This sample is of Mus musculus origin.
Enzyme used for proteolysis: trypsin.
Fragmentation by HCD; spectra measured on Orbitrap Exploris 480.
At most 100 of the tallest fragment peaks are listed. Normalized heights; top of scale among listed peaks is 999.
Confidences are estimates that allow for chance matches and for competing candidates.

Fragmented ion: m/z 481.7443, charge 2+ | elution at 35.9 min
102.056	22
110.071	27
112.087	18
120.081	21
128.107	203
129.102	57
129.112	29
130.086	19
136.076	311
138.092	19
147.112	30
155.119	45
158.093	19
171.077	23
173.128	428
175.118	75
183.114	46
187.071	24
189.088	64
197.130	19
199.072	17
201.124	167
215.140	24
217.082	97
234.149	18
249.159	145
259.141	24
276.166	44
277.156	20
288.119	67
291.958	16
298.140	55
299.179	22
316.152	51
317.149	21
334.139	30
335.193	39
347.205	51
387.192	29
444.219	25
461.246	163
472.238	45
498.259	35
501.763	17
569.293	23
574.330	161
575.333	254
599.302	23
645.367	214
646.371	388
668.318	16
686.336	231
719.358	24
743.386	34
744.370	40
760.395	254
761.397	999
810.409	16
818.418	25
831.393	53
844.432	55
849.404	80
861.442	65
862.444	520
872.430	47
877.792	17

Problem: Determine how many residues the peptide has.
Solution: The peptide has 8 residues.

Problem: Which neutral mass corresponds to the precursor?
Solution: It is 961.474 Da, since (m/z − 1.00728) × 2 gives that value.

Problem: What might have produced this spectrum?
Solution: LYSTYSTK
Match confidence: 99%
Lower-ranked matches: none

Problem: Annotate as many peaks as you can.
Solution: 147.112 is y1+ +K, 335.193 is y3+ +ST, 498.259 is y4+ +Y, 599.302 is y5+ +T, 686.336 is y6+ +S, 849.404 is y7+ +Y, 277.156 is b2+ +LY, 129.102 is y1-H2O+, 130.086 is y1-NH3+, 668.318 is y6-H2O+, 831.393 is y7-H2O+, 259.141 is b2-H2O+, 249.159 is a2+, 136.076 is imm(Y)
Likely co-fragmented peptide: VTDALNATR, 2+, precursor 480.76. Ions: 175.118 is y1+, 201.124 is b2+, 276.166 is y2+, 316.152 is b3+, 347.205 is y3+, 387.192 is b4+, 461.246 is y4+, 574.330 is y5+, 645.367 is y6+, 760.395 is y7+, 861.442 is y8+